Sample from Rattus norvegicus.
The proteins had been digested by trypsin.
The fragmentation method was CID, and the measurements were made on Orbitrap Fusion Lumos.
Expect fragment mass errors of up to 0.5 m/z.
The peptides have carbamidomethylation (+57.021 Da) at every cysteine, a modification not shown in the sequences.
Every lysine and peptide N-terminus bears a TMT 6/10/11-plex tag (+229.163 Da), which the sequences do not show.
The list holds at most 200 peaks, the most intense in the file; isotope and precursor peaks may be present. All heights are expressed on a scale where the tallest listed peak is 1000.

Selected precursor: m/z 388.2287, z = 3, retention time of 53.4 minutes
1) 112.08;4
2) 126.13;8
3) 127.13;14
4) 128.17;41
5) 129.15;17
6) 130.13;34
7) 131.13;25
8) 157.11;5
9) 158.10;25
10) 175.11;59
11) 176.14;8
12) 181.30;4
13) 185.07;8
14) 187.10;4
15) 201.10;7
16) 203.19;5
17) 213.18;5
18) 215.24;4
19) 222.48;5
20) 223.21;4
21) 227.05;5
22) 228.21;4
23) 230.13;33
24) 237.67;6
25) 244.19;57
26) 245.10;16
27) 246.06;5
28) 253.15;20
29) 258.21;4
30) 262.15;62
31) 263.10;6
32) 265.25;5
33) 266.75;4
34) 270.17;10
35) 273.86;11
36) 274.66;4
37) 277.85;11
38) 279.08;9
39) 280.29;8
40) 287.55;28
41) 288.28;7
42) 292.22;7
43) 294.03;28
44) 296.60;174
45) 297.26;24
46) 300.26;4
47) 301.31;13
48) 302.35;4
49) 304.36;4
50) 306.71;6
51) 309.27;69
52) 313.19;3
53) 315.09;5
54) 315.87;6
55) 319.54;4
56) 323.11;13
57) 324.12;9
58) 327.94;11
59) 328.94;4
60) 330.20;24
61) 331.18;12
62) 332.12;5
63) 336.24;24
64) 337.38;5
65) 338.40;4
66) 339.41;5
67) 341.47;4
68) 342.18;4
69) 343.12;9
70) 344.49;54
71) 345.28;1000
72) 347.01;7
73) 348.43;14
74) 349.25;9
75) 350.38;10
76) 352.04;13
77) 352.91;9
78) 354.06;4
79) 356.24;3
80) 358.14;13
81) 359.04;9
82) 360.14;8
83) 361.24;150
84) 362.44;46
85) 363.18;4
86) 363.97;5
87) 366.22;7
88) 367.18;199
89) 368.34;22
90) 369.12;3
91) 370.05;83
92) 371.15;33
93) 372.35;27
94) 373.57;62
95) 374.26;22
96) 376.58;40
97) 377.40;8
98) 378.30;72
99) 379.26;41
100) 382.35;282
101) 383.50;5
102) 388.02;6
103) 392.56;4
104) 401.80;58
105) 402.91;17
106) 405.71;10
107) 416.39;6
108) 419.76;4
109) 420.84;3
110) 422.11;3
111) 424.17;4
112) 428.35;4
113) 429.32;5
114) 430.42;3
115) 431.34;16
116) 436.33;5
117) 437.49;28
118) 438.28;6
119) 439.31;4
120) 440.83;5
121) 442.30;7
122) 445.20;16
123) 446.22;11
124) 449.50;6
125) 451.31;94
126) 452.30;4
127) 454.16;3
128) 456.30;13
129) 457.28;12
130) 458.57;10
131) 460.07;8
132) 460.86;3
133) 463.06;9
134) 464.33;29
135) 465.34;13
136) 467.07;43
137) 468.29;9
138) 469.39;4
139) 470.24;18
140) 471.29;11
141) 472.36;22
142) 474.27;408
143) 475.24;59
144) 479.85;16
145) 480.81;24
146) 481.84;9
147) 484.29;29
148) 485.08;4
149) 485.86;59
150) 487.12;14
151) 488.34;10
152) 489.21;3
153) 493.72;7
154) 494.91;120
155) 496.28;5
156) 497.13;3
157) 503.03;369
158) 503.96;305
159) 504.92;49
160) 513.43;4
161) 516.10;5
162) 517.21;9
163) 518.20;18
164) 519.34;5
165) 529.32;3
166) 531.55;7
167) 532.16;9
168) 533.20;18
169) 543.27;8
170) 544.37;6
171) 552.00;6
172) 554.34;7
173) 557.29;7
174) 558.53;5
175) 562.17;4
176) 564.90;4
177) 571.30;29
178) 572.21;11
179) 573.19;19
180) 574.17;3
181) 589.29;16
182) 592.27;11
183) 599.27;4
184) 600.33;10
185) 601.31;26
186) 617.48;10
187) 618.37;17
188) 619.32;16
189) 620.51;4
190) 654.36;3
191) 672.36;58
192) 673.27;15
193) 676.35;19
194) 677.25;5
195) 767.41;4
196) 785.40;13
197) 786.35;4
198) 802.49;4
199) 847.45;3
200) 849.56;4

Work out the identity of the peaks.
175.11 is y(1) +R; 262.15 is y(2) +S; 361.24 is y(3) +V; 474.27 is y(4) +I; 345.28 is b(4)++; 401.80 is b(5)++ +I; 451.31 is b(6)++ +V; 494.91 is b(7)++ +S; 158.10 is y(1)-NH3; 382.35 is parent-H2O+++; 362.44 is y(3) iso1; 475.24 is y(4) iso1

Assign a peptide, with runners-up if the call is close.
- TRSDIVSR	secure

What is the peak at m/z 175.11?
At m/z 175.11: y(1), corresponding to the last residue (R), charge 1+.